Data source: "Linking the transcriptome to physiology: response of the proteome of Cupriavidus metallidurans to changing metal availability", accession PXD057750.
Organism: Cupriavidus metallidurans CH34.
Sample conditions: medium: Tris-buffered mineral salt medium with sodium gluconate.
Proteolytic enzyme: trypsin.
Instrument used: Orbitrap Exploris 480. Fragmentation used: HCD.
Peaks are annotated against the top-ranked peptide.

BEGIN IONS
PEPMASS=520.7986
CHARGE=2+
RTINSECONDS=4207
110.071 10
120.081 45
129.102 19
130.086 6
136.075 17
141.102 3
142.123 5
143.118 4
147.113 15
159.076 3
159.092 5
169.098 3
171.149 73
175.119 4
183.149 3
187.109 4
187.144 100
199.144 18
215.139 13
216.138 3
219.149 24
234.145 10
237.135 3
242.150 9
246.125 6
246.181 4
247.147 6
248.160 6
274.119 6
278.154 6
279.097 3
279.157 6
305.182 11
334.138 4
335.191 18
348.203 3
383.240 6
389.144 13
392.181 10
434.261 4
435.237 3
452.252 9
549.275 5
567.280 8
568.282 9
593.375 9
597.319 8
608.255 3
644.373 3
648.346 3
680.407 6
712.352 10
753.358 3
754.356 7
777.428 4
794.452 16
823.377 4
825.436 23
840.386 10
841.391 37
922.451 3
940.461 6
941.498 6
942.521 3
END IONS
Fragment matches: 110.071 imm(H), 120.081 imm(F), 129.102 y1-H2O, 130.086 y1-NH3, 147.113 y1, 219.149 a2, 246.181 y2, 247.147 b2, 348.203 int(PLH), 383.240 y3, 435.237 int(SPLH), 593.375 y5, 680.407 y6, 777.428 y7-NH3, 794.452 y7
Proposed sequence: VFNSPLHVK
Estimated confidence: 90%
Backbone bonds with an ion: 6 of 8; Observed mass: 1039.583 Da; Specificity: one end was not made by the enzyme; Residues whose order the peaks leave open: V1-F2, P5-L6